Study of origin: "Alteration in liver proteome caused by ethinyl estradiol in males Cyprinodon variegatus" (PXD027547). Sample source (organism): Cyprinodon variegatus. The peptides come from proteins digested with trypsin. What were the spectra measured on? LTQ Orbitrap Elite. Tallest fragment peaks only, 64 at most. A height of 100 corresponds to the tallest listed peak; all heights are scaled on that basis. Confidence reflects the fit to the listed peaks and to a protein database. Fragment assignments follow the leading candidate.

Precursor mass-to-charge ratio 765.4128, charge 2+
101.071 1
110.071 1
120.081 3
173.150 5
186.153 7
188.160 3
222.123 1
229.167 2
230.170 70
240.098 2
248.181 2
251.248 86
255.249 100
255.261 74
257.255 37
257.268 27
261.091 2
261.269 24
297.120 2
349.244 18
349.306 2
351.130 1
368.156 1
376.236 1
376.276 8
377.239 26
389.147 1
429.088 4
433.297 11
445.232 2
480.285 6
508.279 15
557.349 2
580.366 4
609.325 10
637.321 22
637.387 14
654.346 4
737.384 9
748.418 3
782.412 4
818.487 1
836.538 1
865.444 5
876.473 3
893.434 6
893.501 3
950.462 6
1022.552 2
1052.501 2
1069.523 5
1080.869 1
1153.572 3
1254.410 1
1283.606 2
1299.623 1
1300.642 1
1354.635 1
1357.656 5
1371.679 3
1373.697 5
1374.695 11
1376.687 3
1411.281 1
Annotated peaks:
y1 +K(tmt) 376.276
y2 +G 433.297
y3 +F 580.366
y4 +G 637.387
y6 +QQ 893.501
y7 +E 1022.552
b1 +(tmt)-F 377.239
b2 +M 508.279
b3 +E 637.321
b5 +QQ 893.434
b6 +G 950.462
y5-NH3 748.418
y6-NH3 876.473
a1 349.244
a2 480.285
a3 609.325
a5 865.444
int. MEQ 389.147
imm(Q) 101.071
imm(F) 120.081
intact tag 230.170
Peptide matches:
1. (tmt)-FMEQQGFGK(tmt) - 99%
PTMs: a TMT 6/10/11-plex tag on the N-terminus and a TMT 6/10/11-plex tag on K9
Monoisotopic mass: 1528.8114 Da
Share of listed intensity explained: 34%
Bond coverage: 7 of 8
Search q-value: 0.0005
Neutral mass: 1528.811 Da